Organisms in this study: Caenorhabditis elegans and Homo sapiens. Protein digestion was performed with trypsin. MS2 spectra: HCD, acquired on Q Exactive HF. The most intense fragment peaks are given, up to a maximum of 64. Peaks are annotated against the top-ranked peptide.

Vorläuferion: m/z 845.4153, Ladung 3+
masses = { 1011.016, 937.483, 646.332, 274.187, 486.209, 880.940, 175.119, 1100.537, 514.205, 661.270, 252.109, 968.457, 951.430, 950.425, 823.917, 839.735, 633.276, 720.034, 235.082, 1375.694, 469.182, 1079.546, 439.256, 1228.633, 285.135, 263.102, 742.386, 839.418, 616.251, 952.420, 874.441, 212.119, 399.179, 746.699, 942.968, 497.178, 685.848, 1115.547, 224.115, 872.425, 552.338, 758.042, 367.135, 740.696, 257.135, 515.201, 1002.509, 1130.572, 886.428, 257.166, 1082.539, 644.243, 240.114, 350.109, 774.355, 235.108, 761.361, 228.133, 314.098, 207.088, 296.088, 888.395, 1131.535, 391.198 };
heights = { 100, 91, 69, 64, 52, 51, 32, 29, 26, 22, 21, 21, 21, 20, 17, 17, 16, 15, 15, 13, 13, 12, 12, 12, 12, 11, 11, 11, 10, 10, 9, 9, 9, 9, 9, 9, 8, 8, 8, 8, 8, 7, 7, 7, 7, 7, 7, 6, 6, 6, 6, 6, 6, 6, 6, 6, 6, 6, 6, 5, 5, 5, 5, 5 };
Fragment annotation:
175.119 → y1 +R
274.187 → y2 +V
646.332 → y5 +GWE
761.361 → y6 +D
874.441 → y7 +I
1100.537 → y9 +PE
685.848 → y11(2+) +NR
742.386 → y12(2+) +L
823.917 → y13(2+) +Y
880.940 → y14(2+) +N
937.483 → y15(2+) +I
1011.016 → y16(2+) +F
1079.546 → y17(2+) +H
720.034 → y17(3+)
758.042 → y18(3+) +N
263.102 → b2 +FD
514.205 → b4 +NH
661.270 → b5 +F
774.355 → b6 +I
888.395 → b7 +N
872.425 → y14-17(2+)
1002.509 → y16-17(2+)
497.178 → b4-17
644.243 → b5-17
235.108 → a2
486.209 → a4
633.276 → a5
839.735 → prec-17(3+)
224.115 → internal NH-28
228.133 → internal IN
252.109 → internal NH
285.135 → internal HF
367.135 → internal DNH
391.198 → internal INY
399.179 → internal NHF
Hits:
  FDNHFINYLNRPEIDGWEVR [0.99]
Formula: C116H164N32O33; Calculated mass: 2533.2139 Da; Intensity explained: 74%; From protein: Cytochrome c oxidase subunit 5A, mitochondrial (cox-5A, P55954); Order not shown by the fragments: F1-D2, N10-R11, P12-E13, G16-E18